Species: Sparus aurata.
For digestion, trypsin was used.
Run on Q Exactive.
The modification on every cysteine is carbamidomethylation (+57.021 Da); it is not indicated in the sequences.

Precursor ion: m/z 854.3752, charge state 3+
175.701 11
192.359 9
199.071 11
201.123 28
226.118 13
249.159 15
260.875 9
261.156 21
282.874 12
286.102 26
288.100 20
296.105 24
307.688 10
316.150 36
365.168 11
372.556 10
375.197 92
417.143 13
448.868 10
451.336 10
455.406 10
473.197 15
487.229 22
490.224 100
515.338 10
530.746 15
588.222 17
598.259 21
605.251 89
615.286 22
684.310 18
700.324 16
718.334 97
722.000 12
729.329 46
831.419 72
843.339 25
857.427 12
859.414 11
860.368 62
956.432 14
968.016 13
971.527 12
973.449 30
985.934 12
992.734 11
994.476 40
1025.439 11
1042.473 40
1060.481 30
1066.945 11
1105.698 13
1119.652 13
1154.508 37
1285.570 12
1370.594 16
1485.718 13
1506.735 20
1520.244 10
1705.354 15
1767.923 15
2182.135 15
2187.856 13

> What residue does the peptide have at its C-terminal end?
Lysine (K).

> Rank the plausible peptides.
NPFQQNMLSMSECYILDN(+0.98)GGNK
Match confidence: very high

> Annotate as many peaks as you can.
[(490.224, "y5"), (718.334, "y7"), (375.197, "y4"), (605.251, "y6"), (831.419, "y8"), (860.368, "b7"), (729.329, "b6"), (1042.473, "b9-H2O"), (994.476, "y9"), (1154.508, "y10"), (1060.481, "b9"), (973.449, "b8"), (201.123, "int(LS)"), (843.339, "b7-NH3"), (487.229, "b4"), (615.286, "b5"), (598.259, "b5-NH3"), (261.156, "y2"), (588.222, "y6-NH3"), (1370.594, "y12"), (700.324, "y7-H2O"), (473.197, "y5-NH3"), (956.432, "b8-NH3")]

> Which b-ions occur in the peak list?
b4, b5, b6, b7, b8 and b9.

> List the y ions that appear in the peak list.
y2, y4, y5, y6, y7, y8, y9, y10 and y12.

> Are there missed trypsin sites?
No missed sites.